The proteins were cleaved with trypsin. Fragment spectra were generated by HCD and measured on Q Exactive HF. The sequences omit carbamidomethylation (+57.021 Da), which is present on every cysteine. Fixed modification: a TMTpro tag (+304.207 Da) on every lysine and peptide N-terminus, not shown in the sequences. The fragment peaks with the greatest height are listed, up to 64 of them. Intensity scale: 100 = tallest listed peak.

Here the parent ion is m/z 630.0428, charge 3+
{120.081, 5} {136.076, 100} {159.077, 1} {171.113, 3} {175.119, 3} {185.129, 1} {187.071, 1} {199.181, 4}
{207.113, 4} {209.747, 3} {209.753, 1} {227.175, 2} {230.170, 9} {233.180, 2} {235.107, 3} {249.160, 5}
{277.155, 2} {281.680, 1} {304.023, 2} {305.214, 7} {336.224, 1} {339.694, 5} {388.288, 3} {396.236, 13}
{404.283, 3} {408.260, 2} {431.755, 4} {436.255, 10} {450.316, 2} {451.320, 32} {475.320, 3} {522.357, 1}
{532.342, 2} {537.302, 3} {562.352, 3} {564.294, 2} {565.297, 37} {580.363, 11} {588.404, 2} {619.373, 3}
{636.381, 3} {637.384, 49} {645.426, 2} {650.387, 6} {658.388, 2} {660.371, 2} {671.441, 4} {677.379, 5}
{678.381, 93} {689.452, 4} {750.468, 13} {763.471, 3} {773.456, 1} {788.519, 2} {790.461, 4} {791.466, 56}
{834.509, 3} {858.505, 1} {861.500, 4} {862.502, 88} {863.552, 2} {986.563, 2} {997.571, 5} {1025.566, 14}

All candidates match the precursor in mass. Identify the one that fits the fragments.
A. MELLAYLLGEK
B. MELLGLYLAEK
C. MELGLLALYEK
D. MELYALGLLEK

Select A (MELLAYLLGEK). b and y ions matched: 11 for A, 6 for B, 5 for C and 7 for D.

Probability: 99%
Annotated peaks: Imm-Y at 136.076; internal GE-CO at 159.077; internal LG at 171.113; internal LA at 185.129; internal GE at 187.071; internal LL-CO at 199.181; internal AY-CO at 207.113; internal LL at 227.175; internal AY at 235.107; internal YL-CO at 249.160; internal YL at 277.155; y_2-H2O^2 at 281.680; intact tag at 305.214; a_1 at 408.260; b_1 at 436.255; y_1 at 451.320; a_2 at 537.302; y_2-H2O at 562.352; b_2 at 565.297; y_2 at 580.363; y_3-H2O at 619.373; y_3 at 637.384; a_3 at 650.387; b_3-H2O at 660.371; b_3 at 678.381; y_4 at 750.468; a_4 at 763.471; b_4-H2O at 773.456; b_4 at 791.466; a_5 at 834.509; b_5 at 862.502; y_5 at 863.552; a_6 at 997.571; b_6 at 1025.566